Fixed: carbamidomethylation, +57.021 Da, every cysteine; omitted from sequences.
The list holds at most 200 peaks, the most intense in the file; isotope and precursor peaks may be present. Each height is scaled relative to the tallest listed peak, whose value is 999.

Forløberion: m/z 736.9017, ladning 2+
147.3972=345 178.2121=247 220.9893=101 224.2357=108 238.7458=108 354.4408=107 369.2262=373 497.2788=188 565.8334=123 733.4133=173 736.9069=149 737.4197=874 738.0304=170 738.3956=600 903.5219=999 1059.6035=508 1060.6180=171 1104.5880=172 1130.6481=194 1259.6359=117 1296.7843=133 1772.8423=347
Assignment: VNEAGVGLHVGAPPR
Probability: 90%
Modifications: none; Molecular formula: C64H105N21O19; Precursor mass error: -0.5 ppm; Intensity explained: 46%; Bond coverage: 6 of 14; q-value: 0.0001; Stretches of unproven order: V1-E3, G5-V6, G7-L8, H9-V10, G11-A12, P13-R15
Ions assigned: 903.52 y9, 1059.60 y11, 369.23 y3, 1130.65 y12, 497.28 y5, 733.41 y7, 1104.59 b12, 736.91 parent^2, 565.83 y12^2

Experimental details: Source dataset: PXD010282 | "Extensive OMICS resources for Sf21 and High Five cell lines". Organisms in this study: Spodoptera frugiperda and Trichoplusia ni. Conditions of this sample: strain: High Five; material: cells; extract: tryptic peptides, high pH reversed-phase prefractionated; method: MaxQuant Andromeda peak list, HCD FTMS. Digestion was done with trypsin. Multiply charged fragments may be listed at their singly charged m/z, since the data were charge-deconvoluted.